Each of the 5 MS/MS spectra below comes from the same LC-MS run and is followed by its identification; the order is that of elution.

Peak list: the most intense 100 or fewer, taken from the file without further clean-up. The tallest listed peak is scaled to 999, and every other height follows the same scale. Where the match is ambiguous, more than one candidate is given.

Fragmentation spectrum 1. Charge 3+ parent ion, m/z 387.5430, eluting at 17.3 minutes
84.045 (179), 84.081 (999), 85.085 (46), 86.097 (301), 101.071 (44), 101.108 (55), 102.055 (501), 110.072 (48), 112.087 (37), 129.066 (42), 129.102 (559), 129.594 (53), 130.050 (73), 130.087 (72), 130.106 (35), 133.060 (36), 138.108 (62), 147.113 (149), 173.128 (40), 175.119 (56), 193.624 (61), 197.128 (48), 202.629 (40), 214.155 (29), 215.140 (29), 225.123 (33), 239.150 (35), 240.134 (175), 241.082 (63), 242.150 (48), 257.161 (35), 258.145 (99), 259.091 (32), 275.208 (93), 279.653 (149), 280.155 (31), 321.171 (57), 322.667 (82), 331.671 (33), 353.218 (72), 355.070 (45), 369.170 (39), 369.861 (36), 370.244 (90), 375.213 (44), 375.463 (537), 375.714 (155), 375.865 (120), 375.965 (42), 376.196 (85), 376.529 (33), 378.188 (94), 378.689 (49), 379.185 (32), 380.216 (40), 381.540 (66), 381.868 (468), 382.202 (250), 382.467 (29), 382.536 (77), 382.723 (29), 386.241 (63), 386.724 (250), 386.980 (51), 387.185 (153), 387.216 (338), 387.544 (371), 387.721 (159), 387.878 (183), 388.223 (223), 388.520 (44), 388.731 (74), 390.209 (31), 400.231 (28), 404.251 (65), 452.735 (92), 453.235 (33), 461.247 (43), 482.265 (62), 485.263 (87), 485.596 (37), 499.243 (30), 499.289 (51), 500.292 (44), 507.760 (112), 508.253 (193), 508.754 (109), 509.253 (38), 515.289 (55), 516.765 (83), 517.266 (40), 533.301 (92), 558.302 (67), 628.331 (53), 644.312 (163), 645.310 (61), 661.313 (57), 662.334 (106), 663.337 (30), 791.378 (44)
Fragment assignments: 147.113 y1 +K | 275.208 y2 +K | 138.108 y2++ | 404.251 y3 +E | 202.629 y3++ | 662.334 y5 +EE | 331.671 y5++ | 791.378 y6 +E | 452.735 y7++ +L | 516.765 y8++ +Q | 257.161 b2 +KQ | 370.244 b3 +L | 499.289 b4 +E | 628.331 b5 +E | 507.760 b8++ +EEK | 129.102 y1-H2O | 130.087 y1-NH3 | 129.594 y2-NH3++ | 386.241 y3-H2O | 193.624 y3-H2O++ | 258.145 y4-H2O++ | 322.667 y5-H2O++ | 508.253 y8-NH3++ | 239.150 b2-H2O | 240.134 b2-NH3 | 353.218 b3-NH3 | 482.265 b4-NH3 | 499.243 b8-NH3++ | 101.108 a1 | 381.540 p-H2O+++ | 381.868 p-NH3+++ | 387.544 p+++ | 387.185 internal-EEK | 84.045 imm E-H2O | 84.081 imm K-NH3 | 86.097 imm L/I | 101.071 imm Q | 102.055 imm E | 85.085 imm K-NH3 isotope | 382.202 p-NH3+++ isotope | 382.536 p-NH3+++ 2nd isotope | 387.878 p+++ isotope | 453.235 y7++ isotope | 508.754 y8-NH3++ isotope | 509.253 y8-NH3++ 2nd isotope | 517.266 y8++ isotope | 663.337 y5 isotope
Peptide call: KQLEEEEKK, almost certain, 99%
Mods: none
Backbone bonds with an ion: 8 of 8

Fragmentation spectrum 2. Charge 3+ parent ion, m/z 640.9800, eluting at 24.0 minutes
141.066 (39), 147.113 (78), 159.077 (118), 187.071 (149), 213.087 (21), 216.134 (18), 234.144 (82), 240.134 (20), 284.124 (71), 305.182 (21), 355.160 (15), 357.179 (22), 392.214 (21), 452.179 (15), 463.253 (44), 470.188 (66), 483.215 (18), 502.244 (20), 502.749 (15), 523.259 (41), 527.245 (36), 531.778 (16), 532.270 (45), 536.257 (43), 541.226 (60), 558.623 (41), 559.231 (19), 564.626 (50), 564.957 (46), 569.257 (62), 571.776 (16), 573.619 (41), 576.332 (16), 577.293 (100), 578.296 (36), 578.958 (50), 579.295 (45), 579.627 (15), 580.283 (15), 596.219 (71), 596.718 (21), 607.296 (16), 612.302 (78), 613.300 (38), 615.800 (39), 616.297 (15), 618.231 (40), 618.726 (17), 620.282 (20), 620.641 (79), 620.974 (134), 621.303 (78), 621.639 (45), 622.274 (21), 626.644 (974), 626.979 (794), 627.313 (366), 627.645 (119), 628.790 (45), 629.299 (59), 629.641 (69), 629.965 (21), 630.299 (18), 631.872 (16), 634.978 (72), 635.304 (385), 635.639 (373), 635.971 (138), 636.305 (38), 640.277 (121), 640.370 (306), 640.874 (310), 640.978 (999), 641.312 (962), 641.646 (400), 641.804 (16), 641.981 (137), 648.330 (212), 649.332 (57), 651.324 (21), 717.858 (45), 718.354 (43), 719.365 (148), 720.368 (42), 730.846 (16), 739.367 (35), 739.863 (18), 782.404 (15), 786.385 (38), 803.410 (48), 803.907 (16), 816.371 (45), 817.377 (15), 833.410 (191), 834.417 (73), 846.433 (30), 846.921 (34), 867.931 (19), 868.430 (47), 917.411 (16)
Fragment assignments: 147.113 y1 +K | 234.144 y2 +S | 305.182 y3 +A | 392.214 y4 +S | 463.253 y5 +A | 577.293 y6 +N | 648.330 y7 +A | 719.365 y8 +A | 833.410 y9 +N | 739.367 y14++ | 803.410 y15++ +K | 867.931 y16++ +E | 578.958 y16+++ | 187.071 b2 +GE | 559.231 b5 +EKD | 816.371 b7 +KE | 917.411 b8 +T | 216.134 y2-H2O | 730.846 y14-NH3++ | 541.226 b5-H2O | 536.257 b9-NH3++ | 628.790 b11-NH3++ | 159.077 a2 | 634.978 p-H2O+++ | 635.304 p-NH3+++ | 640.978 p+++ | 578.296 y6 isotope | 579.295 y16+++ isotope | 579.627 y16+++ 2nd isotope | 635.639 p-NH3+++ isotope | 635.971 p-NH3+++ 2nd isotope | 636.305 p-NH3+++ 3rd isotope | 641.312 p+++ isotope | 641.646 p+++ 2nd isotope | 641.981 p+++ 3rd isotope | 649.332 y7 isotope | 720.368 y8 isotope | 739.863 y14++ isotope | 803.907 y15++ isotope | 817.377 b7 isotope | 834.417 y9 isotope
Peptide call: GEEKDKETK(carb)NAANASASK, highly likely, 95%
Mods: carbamylation on K9
Backbone bonds with an ion: 15 of 17

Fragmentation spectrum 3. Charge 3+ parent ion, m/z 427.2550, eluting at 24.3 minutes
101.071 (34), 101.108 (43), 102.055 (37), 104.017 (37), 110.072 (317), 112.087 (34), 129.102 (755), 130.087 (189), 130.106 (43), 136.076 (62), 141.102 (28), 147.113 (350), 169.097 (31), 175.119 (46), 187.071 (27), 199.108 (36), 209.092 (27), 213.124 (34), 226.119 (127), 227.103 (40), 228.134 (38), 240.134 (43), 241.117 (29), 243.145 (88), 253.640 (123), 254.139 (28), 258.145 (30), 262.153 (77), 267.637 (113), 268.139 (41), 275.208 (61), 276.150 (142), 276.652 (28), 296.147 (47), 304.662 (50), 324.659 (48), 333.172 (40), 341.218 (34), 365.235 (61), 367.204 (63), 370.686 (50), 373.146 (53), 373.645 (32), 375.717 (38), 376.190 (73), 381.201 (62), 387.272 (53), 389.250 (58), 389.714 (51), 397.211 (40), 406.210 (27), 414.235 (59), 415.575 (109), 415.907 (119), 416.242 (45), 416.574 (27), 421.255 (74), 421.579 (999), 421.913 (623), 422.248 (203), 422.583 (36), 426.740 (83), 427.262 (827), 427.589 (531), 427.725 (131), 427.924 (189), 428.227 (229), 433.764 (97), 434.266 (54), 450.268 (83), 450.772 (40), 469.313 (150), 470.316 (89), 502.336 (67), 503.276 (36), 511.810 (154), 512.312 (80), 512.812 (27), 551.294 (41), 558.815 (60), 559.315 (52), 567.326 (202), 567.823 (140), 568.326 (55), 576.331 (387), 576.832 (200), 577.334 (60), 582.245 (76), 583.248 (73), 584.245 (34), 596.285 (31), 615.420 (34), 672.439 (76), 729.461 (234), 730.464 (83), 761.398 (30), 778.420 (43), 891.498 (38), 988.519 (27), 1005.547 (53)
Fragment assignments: 147.113 y1 +K | 275.208 y2 +K | 389.250 y3 +N | 502.336 y4 +I | 615.420 y5 +L | 672.439 y6 +G | 729.461 y7 +G | 365.235 y7++ | 433.764 y8++ +H | 511.810 y10++ +GV | 576.331 y11++ +E | 258.145 b2 +KE | 414.235 b4 +GV | 551.294 b5 +H | 276.150 b5++ | 304.662 b6++ +G | 333.172 b7++ +G | 778.420 b8 +L | 389.714 b8++ | 891.498 b9 +I | 1005.547 b10 +N | 503.276 b10++ | 567.326 b11++ +K | 129.102 y1-H2O | 130.087 y1-NH3 | 240.134 b2-H2O | 241.117 b2-NH3 | 397.211 b4-NH3 | 199.108 b4-NH3++ | 267.637 b5-NH3++ | 296.147 b6-NH3++ | 324.659 b7-NH3++ | 761.398 b8-NH3 | 381.201 b8-NH3++ | 988.519 b10-NH3 | 558.815 b11-NH3++ | 101.108 a1 | 421.255 p-H2O+++ | 421.579 p-NH3+++ | 187.071 internal-EG | 228.134 internal-IN | 243.145 internal-NK | 341.218 internal-LIN | 469.313 internal-LINK | 102.055 imm E | 110.072 imm H | 130.106 y1-H2O isotope | 268.139 b5-NH3++ isotope | 276.652 b5++ isotope | 421.913 p-NH3+++ isotope | 422.248 p-NH3+++ 2nd isotope | 422.583 p-NH3+++ 3rd isotope | 434.266 y8++ isotope | 470.316 internal-LINK isotope | 512.312 y10++ isotope | 512.812 y10++ 2nd isotope | 559.315 b11-NH3++ isotope | 567.823 b11++ isotope | 568.326 b11++ 2nd isotope | 576.832 y11++ isotope | 577.334 y11++ 2nd isotope | 730.464 y7 isotope
Peptide call: KEGVHGGLINKK, almost certain, 99%
Mods: none
Backbone bonds with an ion: 10 of 11

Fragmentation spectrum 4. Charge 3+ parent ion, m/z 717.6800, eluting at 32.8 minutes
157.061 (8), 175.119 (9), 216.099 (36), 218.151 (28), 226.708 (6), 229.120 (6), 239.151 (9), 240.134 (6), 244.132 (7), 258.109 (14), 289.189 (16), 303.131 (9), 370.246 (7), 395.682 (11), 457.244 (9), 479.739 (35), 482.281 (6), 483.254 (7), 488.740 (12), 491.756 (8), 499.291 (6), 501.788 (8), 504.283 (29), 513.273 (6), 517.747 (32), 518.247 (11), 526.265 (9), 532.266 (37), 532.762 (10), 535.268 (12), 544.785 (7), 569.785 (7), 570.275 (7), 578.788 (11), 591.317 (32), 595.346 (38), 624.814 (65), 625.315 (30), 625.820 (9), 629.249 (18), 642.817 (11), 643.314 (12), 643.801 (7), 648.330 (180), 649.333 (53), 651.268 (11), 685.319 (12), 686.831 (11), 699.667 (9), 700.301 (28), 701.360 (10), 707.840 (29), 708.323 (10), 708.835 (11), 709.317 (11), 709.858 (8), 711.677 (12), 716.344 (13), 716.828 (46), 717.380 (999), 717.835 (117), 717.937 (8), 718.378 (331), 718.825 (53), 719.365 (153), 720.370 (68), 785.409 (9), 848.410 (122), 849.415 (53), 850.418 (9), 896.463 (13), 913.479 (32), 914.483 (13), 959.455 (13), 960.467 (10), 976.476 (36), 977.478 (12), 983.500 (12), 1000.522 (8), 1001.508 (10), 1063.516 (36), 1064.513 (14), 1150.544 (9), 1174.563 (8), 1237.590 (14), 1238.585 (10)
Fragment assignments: 218.151 y2 +AK | 289.189 y3 +A | 504.283 y5 +SQ | 591.317 y6 +S | 648.330 y7 +G | 719.365 y8 +A | 848.410 y9 +E | 976.476 y10 +Q | 488.740 y10++ | 1063.516 y11 +S | 532.266 y11++ | 1150.544 y12 +S | 1237.590 y13 +S | 370.246 b3 +QKL | 499.291 b4 +E | 785.409 b7 +QAS | 913.479 b9 +GA | 457.244 b9++ | 1000.522 b10 +S | 1174.563 b12 +SS | 244.132 y5-NH3++ | 701.360 y8-H2O | 959.455 y10-NH3 | 479.739 y10-H2O++ | 239.151 b2-H2O | 240.134 b2-NH3 | 896.463 b9-NH3 | 983.500 b10-NH3 | 491.756 b10-H2O++ | 535.268 b11-H2O++ | 578.788 b12-H2O++ | 642.817 b13-H2O++ | 643.314 b13-NH3++ | 707.840 b14-NH3++ | 711.677 p-NH3+++ | 216.099 internal-SQ | 258.109 internal-EQ | 303.131 internal-SSQ | 532.762 y11++ isotope | 649.333 y7 isotope | 720.370 y8 isotope | 849.415 y9 isotope | 850.418 y9 2nd isotope | 914.483 b9 isotope | 960.467 y10-NH3 isotope | 977.478 y10 isotope | 1064.513 y11 isotope | 1238.585 y13 isotope
Peptide call: QKLEQASGASSSQEAGSSQAAK isolated at M+1, highly likely, 90%
Mods: none
Backbone bonds with an ion: 14 of 21

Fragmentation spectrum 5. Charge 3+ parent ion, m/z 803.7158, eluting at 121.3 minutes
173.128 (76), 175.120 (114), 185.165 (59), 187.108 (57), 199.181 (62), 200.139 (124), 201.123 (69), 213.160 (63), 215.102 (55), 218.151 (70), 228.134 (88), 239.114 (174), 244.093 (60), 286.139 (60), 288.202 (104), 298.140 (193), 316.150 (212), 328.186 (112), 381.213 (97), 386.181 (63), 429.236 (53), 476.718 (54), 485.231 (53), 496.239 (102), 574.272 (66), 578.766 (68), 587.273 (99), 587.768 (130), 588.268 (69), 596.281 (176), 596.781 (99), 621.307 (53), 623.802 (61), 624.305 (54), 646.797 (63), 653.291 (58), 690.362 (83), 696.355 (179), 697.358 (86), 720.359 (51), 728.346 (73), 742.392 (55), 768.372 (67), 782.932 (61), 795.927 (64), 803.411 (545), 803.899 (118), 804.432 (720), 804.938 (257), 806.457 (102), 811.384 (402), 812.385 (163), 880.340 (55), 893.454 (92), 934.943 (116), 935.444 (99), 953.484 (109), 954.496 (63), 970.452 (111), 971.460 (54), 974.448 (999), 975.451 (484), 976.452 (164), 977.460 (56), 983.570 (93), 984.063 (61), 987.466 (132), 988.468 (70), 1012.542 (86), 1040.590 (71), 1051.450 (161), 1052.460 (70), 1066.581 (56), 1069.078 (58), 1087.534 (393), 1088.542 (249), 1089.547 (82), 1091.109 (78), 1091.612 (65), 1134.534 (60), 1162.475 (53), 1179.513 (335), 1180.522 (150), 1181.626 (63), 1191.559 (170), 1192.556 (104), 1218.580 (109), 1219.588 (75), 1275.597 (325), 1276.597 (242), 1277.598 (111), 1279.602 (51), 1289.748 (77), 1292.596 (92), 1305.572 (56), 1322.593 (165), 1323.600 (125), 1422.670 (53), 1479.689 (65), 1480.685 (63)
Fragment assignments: 218.151 y2 +AK | 381.213 y3 +Y | 496.239 y4 +D | 696.355 y6 +SL | 811.384 y7 +D | 974.448 y8 +Y | 1087.534 y9 +I | 1218.580 y10 +M | 1275.597 y11 +G | 1422.670 y12 +F | 1479.689 y13 +G | 239.114 b2 +TH | 386.181 b3 +F | 728.346 b7 | 987.466 b10 +TTG | 1134.534 b11 +F | 1191.559 b12 +G | 596.281 b12++ | 1322.593 b13 +M | 200.139 y2-H2O | 201.123 y2-NH3 | 970.452 b10-NH3 | 485.231 b10-H2O++ | 587.273 b12-H2O++ | 587.768 b12-NH3++ | 1305.572 b13-NH3 | 653.291 b13-NH3++ | 298.140 internal-DSL-H2O | 316.150 internal-DSL | 588.268 b12-NH3++ isotope | 596.781 b12++ isotope | 697.358 y6 isotope | 812.385 y7 isotope | 971.460 b10-NH3 isotope | 975.451 y8 isotope | 976.452 y8 2nd isotope | 977.460 y8 3rd isotope | 988.468 b10 isotope | 1088.542 y9 isotope | 1089.547 y9 2nd isotope | 1192.556 b12 isotope | 1219.588 y10 isotope | 1276.597 y11 isotope | 1277.598 y11 2nd isotope | 1323.600 b13 isotope | 1480.685 y13 isotope
Peptide call: THFGGGK(carb)TTGFGMIYDSLDYAK, highly likely, 95% or (carb)-THFGGGKTTGFGMIYDSLDYAK, less likely, 5%
These differ only in where the modification sits.
Mods: carbamylation on K7
Backbone bonds with an ion: 14 of 21

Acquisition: The origin of the sample is Homo sapiens. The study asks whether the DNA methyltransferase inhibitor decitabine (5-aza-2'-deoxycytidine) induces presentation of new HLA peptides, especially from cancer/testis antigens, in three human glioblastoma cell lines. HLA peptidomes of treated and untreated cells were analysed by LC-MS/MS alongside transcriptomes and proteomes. Ions fragmented via HCD.